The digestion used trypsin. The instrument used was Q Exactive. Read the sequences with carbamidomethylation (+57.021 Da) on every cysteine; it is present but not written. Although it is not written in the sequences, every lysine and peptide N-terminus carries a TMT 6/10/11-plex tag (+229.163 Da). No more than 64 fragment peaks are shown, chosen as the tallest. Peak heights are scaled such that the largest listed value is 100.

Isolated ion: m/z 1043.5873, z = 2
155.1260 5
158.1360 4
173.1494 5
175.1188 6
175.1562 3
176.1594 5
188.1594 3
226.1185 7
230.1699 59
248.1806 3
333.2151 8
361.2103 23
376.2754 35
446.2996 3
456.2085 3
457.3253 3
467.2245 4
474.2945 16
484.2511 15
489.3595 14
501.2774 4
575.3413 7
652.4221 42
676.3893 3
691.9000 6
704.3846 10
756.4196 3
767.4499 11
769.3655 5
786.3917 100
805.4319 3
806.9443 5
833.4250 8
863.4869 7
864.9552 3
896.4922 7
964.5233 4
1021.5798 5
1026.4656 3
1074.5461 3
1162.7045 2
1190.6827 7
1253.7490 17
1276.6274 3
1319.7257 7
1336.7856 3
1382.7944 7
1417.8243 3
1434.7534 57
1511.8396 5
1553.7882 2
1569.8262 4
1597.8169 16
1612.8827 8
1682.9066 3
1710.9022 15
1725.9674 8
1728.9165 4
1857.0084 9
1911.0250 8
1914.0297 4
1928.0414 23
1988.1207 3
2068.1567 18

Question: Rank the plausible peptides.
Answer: MLTEEKEDYLK
Confidence: very high, 99%
Not ruled out: -

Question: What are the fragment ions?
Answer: [(230.1699, "tag ion"), (333.2151, "a1"), (361.2103, "b1"), (376.2754, "y1"), (446.2996, "a2"), (474.2945, "b2"), (489.3595, "y2"), (575.3413, "b3"), (652.4221, "y3"), (676.3893, "a4"), (691.9000, "y7^2"), (704.3846, "b4"), (756.4196, "y8^2"), (767.4499, "y4"), (805.4319, "a5"), (806.9443, "y9^2"), (833.4250, "b5"), (863.4869, "y10^2"), (896.4922, "y5"), (1190.6827, "b6"), (1253.7490, "y6"), (1319.7257, "b7"), (1382.7944, "y7"), (1434.7534, "b8"), (1511.8396, "y8"), (1569.8262, "a9"), (1597.8169, "b9"), (1612.8827, "y9"), (1682.9066, "a10"), (1710.9022, "b10"), (1725.9674, "y10")]

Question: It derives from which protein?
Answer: Manganese transport regulator (BN1321_150074, A0A0U1MF84), residues 1 to 11; it is shared, with other genes numbering 5.

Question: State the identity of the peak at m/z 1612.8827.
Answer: That's y9 at m/z 1612.8827, in other words the last 9 residues (TEEKEDYLK), charge 1+.

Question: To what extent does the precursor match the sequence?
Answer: By calculation the m/z is 1043.5891, which means an error of -1.7 ppm.

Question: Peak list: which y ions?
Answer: y1, y2, y3, y4, y5, y6, y7, y8, y9 and y10.